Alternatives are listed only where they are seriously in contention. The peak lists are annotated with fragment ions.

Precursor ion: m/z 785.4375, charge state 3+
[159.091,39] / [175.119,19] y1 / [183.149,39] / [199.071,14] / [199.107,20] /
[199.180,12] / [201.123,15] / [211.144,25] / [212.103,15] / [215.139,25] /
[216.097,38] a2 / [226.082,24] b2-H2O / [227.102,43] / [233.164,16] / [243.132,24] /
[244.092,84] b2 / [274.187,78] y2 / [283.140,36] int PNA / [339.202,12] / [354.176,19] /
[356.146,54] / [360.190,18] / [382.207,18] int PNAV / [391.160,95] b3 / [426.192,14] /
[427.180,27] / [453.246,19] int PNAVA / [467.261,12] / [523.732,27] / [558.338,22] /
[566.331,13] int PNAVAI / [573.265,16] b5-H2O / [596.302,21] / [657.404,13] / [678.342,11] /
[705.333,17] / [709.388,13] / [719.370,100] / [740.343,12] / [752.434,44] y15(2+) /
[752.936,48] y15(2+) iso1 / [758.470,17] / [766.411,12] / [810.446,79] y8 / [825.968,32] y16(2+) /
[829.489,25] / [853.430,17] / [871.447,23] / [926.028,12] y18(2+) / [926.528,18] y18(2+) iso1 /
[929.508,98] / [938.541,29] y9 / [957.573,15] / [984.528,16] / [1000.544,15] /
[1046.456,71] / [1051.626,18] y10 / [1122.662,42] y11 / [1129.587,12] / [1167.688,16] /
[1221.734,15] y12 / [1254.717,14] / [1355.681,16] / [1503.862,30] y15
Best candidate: NEFLSIFPNAVAIKPVAGPDVR
Match confidence: high
Not ruled out: none
Mods: none; Molecular formula: C109H172N28O30; Theoretical neutral mass: 2353.2794 Da; Precursor mass error: +4.8 ppm; Matched intensity: 43%; Backbone bonds with an ion: 12 of 21; Species: Ruegeria pomeroyi; Precursor neutral mass: 2353.291 Da; Order not shown by the fragments: N1-E2, S5-I6, P8-A10, P15-D20
Another precursor seems to contribute: IEAADDGDTLVSPLQATVAQAIR (3+), giving 243.132 is b2; 558.338 is y5; 657.404 is y6; 829.489 is y8; 1167.688 is y11; 1254.717 is y12

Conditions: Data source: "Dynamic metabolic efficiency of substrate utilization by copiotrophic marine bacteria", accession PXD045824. Organisms in this study: Alteromonas macleodii and Ruegeria pomeroyi DSS-3. Digestion protease: trypsin. Instrument of acquisition: Orbitrap Fusion.